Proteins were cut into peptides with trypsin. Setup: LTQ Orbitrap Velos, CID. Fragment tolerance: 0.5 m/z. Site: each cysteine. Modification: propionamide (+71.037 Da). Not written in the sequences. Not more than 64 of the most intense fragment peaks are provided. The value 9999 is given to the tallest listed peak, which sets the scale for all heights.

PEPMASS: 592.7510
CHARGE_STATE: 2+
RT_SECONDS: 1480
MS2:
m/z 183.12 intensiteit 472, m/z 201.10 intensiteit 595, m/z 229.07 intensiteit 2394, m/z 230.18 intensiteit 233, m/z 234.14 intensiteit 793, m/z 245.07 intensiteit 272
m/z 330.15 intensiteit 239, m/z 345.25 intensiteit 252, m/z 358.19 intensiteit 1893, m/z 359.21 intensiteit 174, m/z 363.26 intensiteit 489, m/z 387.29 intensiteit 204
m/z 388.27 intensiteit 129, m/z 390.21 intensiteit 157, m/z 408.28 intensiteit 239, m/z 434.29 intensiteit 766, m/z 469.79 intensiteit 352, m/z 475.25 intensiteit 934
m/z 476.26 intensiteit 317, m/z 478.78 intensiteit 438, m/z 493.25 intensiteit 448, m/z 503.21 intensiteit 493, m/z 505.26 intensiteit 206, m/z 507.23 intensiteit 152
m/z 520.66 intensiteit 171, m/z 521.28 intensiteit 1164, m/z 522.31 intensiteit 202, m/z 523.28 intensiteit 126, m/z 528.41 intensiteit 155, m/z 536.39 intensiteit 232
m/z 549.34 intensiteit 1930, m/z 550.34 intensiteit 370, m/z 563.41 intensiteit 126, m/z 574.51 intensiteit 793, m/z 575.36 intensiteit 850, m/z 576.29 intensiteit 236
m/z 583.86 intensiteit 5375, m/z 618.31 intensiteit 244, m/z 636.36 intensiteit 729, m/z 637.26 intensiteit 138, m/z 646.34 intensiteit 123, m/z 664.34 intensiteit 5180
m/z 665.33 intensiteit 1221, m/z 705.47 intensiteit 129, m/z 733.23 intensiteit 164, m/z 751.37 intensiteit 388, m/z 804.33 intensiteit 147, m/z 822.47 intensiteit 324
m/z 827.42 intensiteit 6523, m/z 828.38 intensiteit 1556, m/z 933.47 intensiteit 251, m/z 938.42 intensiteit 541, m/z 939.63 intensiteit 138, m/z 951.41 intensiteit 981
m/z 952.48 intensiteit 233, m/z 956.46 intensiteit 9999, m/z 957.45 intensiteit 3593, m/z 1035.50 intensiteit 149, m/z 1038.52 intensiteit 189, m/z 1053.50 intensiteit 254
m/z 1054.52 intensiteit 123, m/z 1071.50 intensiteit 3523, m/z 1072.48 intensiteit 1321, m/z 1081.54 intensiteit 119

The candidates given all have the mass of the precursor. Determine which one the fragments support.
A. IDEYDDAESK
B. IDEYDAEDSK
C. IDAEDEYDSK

A; IDEYDDAESK. Series b and y, matched ions: 18 for A, 14 for B and 8 for C.

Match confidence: secure, 99%
Annotation:
956.46	y8
827.42	y7
583.86	precursor-H2O 2+
664.34	y6
957.45	y8 isotope
1071.50	y9
229.07	b2
549.34	y5
358.19	b3
828.38	y7 isotope
1072.48	y9 isotope
665.33	y6 isotope
521.28	b4
951.41	b8
234.14	y2
434.29	y4
636.36	b5
201.10	a2
938.42	y8-H2O
503.21	b4-H2O
363.26	y3
493.25	a4
478.78	y8 2+
751.37	b6
550.34	y5 isotope
469.79	y8-H2O 2+
822.47	b7
1053.50	y9-H2O
345.25	y3-H2O
933.47	b8-H2O
618.31	b5-H2O
330.15	a3
952.48	b8 isotope
536.39	y9 2+
522.31	b4 isotope
359.21	b3 isotope
804.33	b7-H2O
637.26	b5 isotope
646.34	y6-H2O